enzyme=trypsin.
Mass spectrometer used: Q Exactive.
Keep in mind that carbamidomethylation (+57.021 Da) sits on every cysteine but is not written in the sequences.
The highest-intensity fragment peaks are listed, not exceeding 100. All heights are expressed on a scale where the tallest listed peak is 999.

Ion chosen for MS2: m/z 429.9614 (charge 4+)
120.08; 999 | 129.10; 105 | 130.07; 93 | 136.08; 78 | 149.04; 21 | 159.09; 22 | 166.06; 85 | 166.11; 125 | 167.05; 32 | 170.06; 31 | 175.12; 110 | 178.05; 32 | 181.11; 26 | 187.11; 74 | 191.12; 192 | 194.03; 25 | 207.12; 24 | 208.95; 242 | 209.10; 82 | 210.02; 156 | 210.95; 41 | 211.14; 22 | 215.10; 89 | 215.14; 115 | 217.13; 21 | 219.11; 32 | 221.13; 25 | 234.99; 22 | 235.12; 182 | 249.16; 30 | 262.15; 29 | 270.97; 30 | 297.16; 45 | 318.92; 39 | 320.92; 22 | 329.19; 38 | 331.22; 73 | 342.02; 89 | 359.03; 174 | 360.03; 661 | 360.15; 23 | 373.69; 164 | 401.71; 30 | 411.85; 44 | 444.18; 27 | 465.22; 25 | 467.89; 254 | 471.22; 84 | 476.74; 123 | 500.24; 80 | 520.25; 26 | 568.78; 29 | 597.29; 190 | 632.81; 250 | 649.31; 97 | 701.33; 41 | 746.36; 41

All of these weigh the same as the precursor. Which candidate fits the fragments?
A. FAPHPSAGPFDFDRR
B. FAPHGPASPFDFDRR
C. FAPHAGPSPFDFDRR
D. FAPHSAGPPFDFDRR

C

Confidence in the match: almost certain, 99%
Fragment ions: 175.12 is y1; 331.22 is y2; 166.11 is y2++; 297.16 is y4++; 476.74 is y7++; 520.25 is y8++; 568.78 is y9++; 597.29 is y10++; 632.81 is y11++; 701.33 is y12++; 467.89 is y12+++; 500.24 is y13+++; 219.11 is b2; 191.12 is a2; 181.11 is int HA-CO; 207.12 is int PH-CO; 209.10 is int HA; 235.12 is int PH; 120.08 is imm(F)